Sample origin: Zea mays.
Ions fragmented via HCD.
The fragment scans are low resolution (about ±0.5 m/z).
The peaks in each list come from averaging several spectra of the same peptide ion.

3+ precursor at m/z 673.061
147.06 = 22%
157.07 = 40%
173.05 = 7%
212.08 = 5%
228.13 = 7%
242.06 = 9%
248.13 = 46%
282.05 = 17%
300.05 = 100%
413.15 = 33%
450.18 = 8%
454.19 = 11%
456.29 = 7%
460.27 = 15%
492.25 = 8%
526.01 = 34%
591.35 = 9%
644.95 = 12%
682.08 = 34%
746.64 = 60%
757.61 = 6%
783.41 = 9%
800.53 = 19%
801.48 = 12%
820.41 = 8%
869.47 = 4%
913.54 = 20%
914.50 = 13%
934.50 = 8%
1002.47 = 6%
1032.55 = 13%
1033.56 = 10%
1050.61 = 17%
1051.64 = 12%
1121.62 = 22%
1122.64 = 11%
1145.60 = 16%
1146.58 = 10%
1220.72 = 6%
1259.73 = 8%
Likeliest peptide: SPDLLEAAVAHIQLVIVTK
Confidence: very strong, 99%
Modified residues: none
Molecular formula: C92H157N23O27
Calculated mass: 2016.1619 Da
Explained intensity: 77%
Matched peaks: 300.05 (b_3), 746.64 (y_14^2+), 248.13 (y_2), 157.07 (a_2), 682.08 (y_13^2+), 526.01 (y_9^2+), 413.15 (b_4), 147.06 (y_1), 1121.62 (y_10), 913.54 (y_8), 800.53 (y_7), 1050.61 (y_9), 282.05 (b_3-18), 460.27 (y_4), 914.50 (y_8 M+1), 1051.64 (y_9 M+1), 801.48 (y_7 M+1), 1122.64 (y_10 M+1), 783.41 (y_7-17), 492.25 (y_14-18^3+ or y_14-17^3+), 1220.72 (y_11)